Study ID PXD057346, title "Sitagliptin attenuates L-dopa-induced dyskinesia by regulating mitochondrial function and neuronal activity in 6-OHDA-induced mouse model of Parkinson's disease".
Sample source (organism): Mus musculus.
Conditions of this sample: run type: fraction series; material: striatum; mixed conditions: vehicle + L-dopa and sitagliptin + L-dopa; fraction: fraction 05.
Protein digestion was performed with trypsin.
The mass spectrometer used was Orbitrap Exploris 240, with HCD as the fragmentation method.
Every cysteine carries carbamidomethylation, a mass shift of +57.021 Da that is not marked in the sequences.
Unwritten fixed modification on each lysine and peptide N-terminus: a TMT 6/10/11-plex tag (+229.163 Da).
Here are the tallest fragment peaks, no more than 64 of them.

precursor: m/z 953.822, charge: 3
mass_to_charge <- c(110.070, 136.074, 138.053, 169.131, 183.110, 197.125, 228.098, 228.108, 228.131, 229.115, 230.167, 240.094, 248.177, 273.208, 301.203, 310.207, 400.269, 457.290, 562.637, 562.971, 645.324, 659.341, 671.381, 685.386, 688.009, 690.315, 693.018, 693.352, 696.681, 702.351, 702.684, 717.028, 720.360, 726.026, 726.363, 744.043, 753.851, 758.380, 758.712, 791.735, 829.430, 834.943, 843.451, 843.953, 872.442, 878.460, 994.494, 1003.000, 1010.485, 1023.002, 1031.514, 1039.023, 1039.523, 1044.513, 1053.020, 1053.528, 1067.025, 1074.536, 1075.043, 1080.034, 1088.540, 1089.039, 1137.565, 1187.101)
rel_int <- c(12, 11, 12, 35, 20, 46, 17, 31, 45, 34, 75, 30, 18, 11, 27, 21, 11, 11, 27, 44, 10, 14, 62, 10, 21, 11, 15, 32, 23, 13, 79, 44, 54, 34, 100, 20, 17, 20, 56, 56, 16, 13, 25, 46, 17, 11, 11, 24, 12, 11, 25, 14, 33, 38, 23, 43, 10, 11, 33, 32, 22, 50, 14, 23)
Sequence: AVGVDGAERKEDCSATAPVLEQV (prob. 0.90)
Formula: C115[13C]8H205N31[15N]2O42S | Matched intensity: 32% | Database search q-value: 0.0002 | Protein match: Isoform 2 of PHD finger protein 20-like protein 1 (Phf20l1, Q8CCJ9-2) | Order taken from the database: V4-D5, G6-D12, C13-T16, P18-V23
Assignments:
| m/z | ion |
|---|---|
| 228.131 | y2-H2O |
| 229.115 | y2-NH3 |
| 230.167 | cleaved tag |
| 273.208 | a1 |
| 301.203 | b1 |
| 400.269 | b2 |
| 457.290 | b3 |
| 671.381 | b5 |
| 834.943 | b12-NH3 2+ |
| 843.451 | b12 2+ |
| 843.953 | b12 2+ isotope |
| 1044.513 | b16-NH3 2+ |
| 1053.020 | b16 2+ |
| 1053.528 | b16 2+ isotope |
| 1080.034 | b17-NH3 2+ |
| 1088.540 | b17 2+ |
| 1089.039 | b17 2+ isotope |